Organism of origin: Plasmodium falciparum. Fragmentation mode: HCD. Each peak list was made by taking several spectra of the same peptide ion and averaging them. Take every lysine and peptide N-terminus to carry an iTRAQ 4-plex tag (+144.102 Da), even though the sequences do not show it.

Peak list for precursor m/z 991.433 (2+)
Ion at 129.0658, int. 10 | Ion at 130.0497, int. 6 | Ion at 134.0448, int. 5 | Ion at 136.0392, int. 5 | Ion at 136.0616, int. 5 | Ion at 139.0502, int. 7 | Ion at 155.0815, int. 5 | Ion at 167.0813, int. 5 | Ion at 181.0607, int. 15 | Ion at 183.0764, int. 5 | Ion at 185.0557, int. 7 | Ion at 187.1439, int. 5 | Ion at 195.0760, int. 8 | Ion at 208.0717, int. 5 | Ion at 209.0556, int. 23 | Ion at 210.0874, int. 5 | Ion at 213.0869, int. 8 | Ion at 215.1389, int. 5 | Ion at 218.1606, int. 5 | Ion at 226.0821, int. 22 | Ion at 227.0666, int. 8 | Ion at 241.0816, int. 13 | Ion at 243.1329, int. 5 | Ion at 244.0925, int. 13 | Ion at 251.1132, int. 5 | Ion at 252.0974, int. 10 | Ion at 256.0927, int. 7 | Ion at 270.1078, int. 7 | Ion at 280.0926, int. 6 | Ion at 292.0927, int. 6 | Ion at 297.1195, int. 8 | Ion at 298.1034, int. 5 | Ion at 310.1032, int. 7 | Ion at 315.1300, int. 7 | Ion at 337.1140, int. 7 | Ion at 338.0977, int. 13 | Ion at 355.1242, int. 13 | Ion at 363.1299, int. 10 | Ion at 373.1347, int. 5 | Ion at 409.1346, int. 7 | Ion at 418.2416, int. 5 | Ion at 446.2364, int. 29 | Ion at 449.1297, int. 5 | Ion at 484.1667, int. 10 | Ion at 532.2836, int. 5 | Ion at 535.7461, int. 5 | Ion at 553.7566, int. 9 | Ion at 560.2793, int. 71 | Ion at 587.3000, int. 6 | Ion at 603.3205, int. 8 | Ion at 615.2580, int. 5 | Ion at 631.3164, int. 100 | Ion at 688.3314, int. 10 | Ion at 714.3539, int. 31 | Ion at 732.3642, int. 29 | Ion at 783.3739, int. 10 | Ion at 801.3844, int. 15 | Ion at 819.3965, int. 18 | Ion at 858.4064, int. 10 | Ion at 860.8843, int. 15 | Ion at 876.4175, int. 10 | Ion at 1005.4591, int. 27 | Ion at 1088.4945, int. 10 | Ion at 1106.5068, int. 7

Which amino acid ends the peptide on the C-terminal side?
D, aspartate.

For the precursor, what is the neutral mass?
By the relation M = (m/z − 1.00728) × 2, M is 1980.851 Da.

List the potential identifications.
TAENATSGETLEENEAGD 0.99

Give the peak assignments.
- int(AG), 129.0658
- y1, 134.0448
- int(TL-CO), 187.1439
- int(TL), 215.1389
- a1, 218.1606
- int(LE), 243.1329
- y3-H2O, 244.0925
- int(AEN-H2O), 297.1195
- int(AEN), 315.1300
- y4-H2O, 373.1347
- a3, 418.2416
- b3, 446.2364
- a4, 532.2836
- b4, 560.2793
- a5, 603.3205
- b5, 631.3164
- b6-H2O, 714.3539
- b6, 732.3642
- b7-H2O, 801.3844
- b7, 819.3965
- b8-H2O, 858.4064
- b8, 876.4175
- b9, 1005.4591
- b10-H2O, 1088.4945
- b10, 1106.5068

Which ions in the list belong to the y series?
y1.